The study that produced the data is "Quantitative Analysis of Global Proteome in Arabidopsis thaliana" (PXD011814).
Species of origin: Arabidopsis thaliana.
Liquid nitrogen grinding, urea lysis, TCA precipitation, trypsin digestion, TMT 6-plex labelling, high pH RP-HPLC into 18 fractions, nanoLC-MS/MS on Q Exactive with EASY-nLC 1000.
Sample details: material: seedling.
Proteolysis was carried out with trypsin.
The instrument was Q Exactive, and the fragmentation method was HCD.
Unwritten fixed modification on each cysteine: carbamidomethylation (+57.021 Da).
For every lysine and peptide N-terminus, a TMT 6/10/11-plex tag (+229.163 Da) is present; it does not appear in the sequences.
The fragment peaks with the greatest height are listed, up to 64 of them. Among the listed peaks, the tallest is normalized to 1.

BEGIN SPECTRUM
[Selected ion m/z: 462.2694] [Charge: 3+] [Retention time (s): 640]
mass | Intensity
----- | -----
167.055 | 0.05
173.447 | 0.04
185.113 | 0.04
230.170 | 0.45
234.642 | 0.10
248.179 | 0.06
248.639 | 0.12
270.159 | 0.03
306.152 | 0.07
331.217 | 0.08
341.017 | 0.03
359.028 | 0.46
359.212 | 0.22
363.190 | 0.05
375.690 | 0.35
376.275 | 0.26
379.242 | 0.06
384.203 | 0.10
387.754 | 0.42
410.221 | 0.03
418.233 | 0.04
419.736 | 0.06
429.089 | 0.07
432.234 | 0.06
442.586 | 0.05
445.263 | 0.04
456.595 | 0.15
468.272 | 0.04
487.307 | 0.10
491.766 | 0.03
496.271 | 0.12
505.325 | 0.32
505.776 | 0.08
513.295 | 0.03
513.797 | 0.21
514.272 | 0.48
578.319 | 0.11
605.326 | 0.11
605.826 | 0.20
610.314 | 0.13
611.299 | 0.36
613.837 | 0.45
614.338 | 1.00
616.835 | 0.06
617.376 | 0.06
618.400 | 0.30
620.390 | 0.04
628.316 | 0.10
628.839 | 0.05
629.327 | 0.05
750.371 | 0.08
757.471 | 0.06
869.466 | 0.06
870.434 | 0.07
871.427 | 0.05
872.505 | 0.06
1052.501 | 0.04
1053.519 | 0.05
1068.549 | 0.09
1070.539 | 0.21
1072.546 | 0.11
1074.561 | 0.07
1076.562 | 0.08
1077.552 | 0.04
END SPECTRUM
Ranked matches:
1. EHDRLEK | almost certain
Modifications: only the fixed ones
Elemental formula: C54[13C]8H103N15[15N]2O18
Calculated monoisotopic mass: 1383.7876 Da
Intensity explained: 41%
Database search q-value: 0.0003
Neutral mass: 1383.786 Da
Labelled peaks: y1 = 376.275; y3 = 618.400; y4++ = 387.754; y5++ = 445.263; y6++ = 513.797; b1 = 359.212; b2 = 496.271; b2++ = 248.639; b3 = 611.299; b3++ = 306.152; b4++ = 384.203; y2-H2O = 487.307; y4-NH3 = 757.471; y4-NH3++ = 379.242; y5-NH3 = 872.505; b4-NH3 = 750.371; b4-NH3++ = 375.690; b5-NH3++ = 432.234; a1 = 331.217; a2 = 468.272; parent-NH3+++ = 456.595; intact tag = 230.170